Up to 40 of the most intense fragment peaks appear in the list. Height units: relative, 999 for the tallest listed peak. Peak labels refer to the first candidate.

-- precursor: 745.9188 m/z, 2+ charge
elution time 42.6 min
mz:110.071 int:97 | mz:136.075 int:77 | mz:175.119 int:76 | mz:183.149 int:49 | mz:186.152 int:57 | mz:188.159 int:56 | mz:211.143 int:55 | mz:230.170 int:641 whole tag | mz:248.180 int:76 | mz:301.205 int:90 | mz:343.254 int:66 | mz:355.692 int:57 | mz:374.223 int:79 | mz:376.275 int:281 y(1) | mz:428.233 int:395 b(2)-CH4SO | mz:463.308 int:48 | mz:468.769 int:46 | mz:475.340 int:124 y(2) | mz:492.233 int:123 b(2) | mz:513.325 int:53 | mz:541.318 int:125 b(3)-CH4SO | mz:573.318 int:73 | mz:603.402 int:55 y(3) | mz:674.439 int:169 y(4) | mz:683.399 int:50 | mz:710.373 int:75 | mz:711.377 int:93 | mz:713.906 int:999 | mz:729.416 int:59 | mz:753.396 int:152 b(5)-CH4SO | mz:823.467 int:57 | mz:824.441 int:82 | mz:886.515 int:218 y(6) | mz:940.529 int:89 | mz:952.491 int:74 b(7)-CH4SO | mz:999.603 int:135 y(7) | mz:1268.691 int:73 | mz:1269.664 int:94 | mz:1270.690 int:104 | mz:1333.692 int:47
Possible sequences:
1) [TMT6plex]-M[Oxidation]DLPDAQVK[TMT6plex]: confident
Formula: C59[13C]8H113N13[15N]2O20S; Calculated mass: 1489.8216 Da; Mass error: +1.0 ppm; Explained intensity: 46%; Bond coverage: 6 of 8; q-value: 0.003; Protein's organism: Mus musculus; Measured neutral mass: 1489.823 Da; Order not fixed by the main ion series: M1-D2, P4-D5

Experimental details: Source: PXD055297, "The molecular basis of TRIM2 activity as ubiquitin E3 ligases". Organisms in this study: Homo sapiens and Mus musculus. Experimental condition: method: TMT isobaric labelling, high pH reversed-phase fractionation, nanoLC-MS/MS DDA; fraction: fraction 11. The protease here was trypsin. Fragmented using HCD.